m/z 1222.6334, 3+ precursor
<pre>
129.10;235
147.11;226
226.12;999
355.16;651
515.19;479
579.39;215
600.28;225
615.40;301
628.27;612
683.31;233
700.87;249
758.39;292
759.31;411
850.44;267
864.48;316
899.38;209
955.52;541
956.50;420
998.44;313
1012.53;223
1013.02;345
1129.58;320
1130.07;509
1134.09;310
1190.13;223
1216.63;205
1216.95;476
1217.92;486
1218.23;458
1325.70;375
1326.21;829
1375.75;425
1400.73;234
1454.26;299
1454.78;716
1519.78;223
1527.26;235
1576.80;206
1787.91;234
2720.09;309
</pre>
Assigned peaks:
| m/z | ion |
|---|---|
| 129.10 | y1-H2O |
| 147.11 | y1 |
| 226.12 | b2 |
| 355.16 | b3 |
| 515.19 | b4 |
| 600.28 | a5 |
| 628.27 | b5 |
| 700.87 | y13^2 |
| 759.31 | b6 |
| 850.44 | y16^2 |
| 864.48 | y8 |
| 899.38 | b8-H2O |
| 955.52 | y18^2 |
| 998.44 | b9-H2O |
| 1012.53 | y19^2 |
| 1013.02 | y19^2 iso1 |
| 1129.58 | y10 |
| 1190.13 | y22^2 |
| 1216.63 | prec-H2O^3 |
| 1216.95 | prec-NH3^3 |
| 1325.70 | y25^2 |
| 1326.21 | y25^2 iso1 |
| 1400.73 | y13 |
| 1454.26 | y28^2 |
| 1519.78 | y29^2 |
Peptide call: PQEC[Carbamidomethyl]LMGTVGTLLLENPLGQNGLTHQGLLYEAAK
P(correct): 0.90
Also possible: nothing close
Chemical formula: C160H261N43O51S2 | Error: +5.2 ppm | Matched intensity: 64% | Cleavages seen: 14 of 33 | Protein: Isoleucine--tRNA ligase, cytoplasmic (IARS1, P41252) | Protein positions: 1183-1216 | Organism: Homo sapiens | Order taken from the database: P1-Q2, G7-V9, G10-L12, L13-E15, P17-L18, G19-N21, G22-T24, H25-Q26, G27-A33

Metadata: The sample was sourced from Homo sapiens. The sample: material: cell line; strain: DOV13. The proteins were cleaved with trypsin. Ions fragmented via HCD.